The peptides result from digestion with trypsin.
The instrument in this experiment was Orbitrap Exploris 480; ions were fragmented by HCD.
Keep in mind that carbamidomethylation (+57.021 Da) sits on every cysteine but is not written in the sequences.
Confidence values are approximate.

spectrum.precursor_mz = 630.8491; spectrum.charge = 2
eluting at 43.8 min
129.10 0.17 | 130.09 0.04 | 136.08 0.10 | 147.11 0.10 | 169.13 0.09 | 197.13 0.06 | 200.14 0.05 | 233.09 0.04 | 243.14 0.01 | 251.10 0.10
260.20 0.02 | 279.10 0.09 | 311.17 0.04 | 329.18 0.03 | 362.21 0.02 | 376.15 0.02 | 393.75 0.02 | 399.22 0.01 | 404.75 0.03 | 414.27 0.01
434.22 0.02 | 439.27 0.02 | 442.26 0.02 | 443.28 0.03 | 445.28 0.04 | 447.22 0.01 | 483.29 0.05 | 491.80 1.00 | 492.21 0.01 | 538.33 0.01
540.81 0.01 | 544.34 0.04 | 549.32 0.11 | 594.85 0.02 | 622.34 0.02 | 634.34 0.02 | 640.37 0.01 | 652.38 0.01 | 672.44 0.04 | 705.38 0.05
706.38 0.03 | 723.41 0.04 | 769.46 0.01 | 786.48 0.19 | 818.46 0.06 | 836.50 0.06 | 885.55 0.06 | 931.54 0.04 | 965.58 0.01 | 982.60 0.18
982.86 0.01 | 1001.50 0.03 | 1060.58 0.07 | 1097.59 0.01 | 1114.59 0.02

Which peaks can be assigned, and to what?
y1 +K	147.11
y2 +I	260.20
y4 +NA	445.28
y5 +V	544.34
y6 +K	672.44
y7 +N	786.48
y7++	393.75
y8 +V	885.55
y8++	443.28
y9 +P	982.60
y9++	491.80
y10++ +D	549.32
b2 +YD	279.10
b3 +P	376.15
b9	1001.50
b10 +I	1114.59
y1-H2O	129.10
y1-NH3	130.09
y7-NH3	769.46
y9-NH3	965.58
y9-NH3++	483.29
y10-NH3++	540.81
a2	251.10
precursor-NH3++	622.34
PV-CO internal	169.13
PV internal	197.13
NK internal	243.14
PVN internal	311.17
PVNK internal	439.27
PVNKV internal	538.33
PVNKVN internal	652.38
imm. Y	136.08

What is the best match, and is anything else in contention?
YDPVNKVNAIK 99%
Another precursor seems to contribute: AKEIIATVSAEK (2+, m/z 630.36): b2 200.14, b3 329.18, y4 434.22, b4 442.26, y6 634.34, y8 818.46, y9 931.54, y10 1060.58